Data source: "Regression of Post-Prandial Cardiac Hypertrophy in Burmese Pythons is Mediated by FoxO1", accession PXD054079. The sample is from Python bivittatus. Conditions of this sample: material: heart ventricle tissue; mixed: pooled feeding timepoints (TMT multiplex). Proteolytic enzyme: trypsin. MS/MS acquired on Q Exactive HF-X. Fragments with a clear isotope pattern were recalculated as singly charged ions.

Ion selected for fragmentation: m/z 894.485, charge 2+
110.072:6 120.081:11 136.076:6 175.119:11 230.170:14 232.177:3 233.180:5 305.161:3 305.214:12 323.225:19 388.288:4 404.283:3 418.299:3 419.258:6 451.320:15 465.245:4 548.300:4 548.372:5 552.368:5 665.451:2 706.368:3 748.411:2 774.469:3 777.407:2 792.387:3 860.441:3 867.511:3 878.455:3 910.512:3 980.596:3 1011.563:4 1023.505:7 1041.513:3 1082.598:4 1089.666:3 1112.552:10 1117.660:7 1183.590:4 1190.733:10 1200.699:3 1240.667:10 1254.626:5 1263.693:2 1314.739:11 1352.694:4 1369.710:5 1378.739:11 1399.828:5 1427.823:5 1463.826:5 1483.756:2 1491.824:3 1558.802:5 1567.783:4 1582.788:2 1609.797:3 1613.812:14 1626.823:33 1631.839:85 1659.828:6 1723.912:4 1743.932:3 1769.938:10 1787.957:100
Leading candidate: [TMTpro]-NEGTATYAAAVLFR [99%]
Mods: a TMTpro tag on the N-terminus | Formula: C74[13C]7H127N19[15N]2O24 | Calculated mass: 1786.9538 Da | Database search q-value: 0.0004 | Residues whose order the peaks leave open: G3-T4, V11-F13
Assignments:
110.072 6 ?
120.081 11 imm F
136.076 6 imm Y
175.119 11 y1
230.170 14 ?
232.177 3 ?
233.180 5 ?
305.161 3 y2-NH3
305.214 12 cleaved tag
323.225 19 ?
388.288 4 ?
404.283 3 ?
418.299 3 ?
419.258 6 b1
451.320 15 ?
465.245 4 ?
548.300 4 b2
548.372 5 ?
552.368 5 ?
665.451 2 ?
706.368 3 b4
748.411 2 ?
774.469 3 ?
777.407 2 b5
792.387 3 ?
860.441 3 b6-H2O
867.511 3 ?
878.455 3 b6
910.512 3 y8
980.596 3 ?
1011.563 4 y9
1023.505 7 b7-H2O
1041.513 3 b7
1082.598 4 y10
1089.666 3 ?
1112.552 10 b8
1117.660 7 ?
1183.590 4 b9
1190.733 10 ?
1200.699 3 ?
1240.667 10 y12
1254.626 5 b10
1263.693 2 ?
1314.739 11 ?
1352.694 4 y13-NH3
1369.710 5 y13
1378.739 11 ?
1399.828 5 ?
1427.823 5 ?
1463.826 5 ?
1483.756 2 ?
1491.824 3 ?
1558.802 5 ?
1567.783 4 ?
1582.788 2 ?
1609.797 3 ?
1613.812 14 ?
1626.823 33 ?
1631.839 85 ?
1659.828 6 ?
1723.912 4 ?
1743.932 3 ?
1769.938 10 ?
1787.957 100 prec